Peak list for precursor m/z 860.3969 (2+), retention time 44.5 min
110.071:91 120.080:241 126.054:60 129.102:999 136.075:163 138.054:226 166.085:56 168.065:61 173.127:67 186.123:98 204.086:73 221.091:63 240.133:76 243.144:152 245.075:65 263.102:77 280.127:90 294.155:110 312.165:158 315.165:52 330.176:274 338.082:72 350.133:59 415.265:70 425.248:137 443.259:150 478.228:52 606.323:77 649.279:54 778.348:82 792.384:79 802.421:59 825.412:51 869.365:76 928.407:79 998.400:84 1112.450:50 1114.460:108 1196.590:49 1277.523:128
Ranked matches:
* GGKSIYGEKFEDENF 99%
Molecular formula: C77H110N18O27
Calculated monoisotopic mass: 1718.7788 Da
Share of listed intensity explained: 52%
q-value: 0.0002
Source protein: Peptidyl-prolyl cis-trans isomerase A (PPIA, P62937)
Position in protein: 74-88
Taxon: Homo sapiens
Precursor neutral mass: 1718.779 Da
Order not fixed by the main ion series: G1-K3, G7-E8, K9-E11, D12-E13
Marked peaks:
- imm F, 120.08
- imm Y, 136.08
- y1, 166.09
- internal GK, 186.12
- internal YG, 221.09
- b3, 243.14
- internal ED, 245.08
- y2-NH3, 263.10
- y2, 280.13
- b4-H2O, 312.17
- internal GEK, 315.17
- b4, 330.18
- internal YGE, 350.13
- a5, 415.27
- b5-H2O, 425.25
- b5, 443.26
- internal YGEK, 478.23
- b6, 606.32
- b8, 792.38
- y7, 928.41
- y9, 1114.46
- b11, 1196.59
- y10, 1277.52

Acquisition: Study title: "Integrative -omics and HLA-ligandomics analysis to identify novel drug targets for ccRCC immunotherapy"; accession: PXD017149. In terms of species, the sample is from Homo sapiens. The sample: material: tumor tissue; clinical group: clear cell renal cell carcinoma; extract: HLA class II peptides (Tü39 and L243 immunoprecipitation). No protease digestion was performed before the peptides were measured. Note that the data were acquired on LTQ Orbitrap with HCD fragmentation.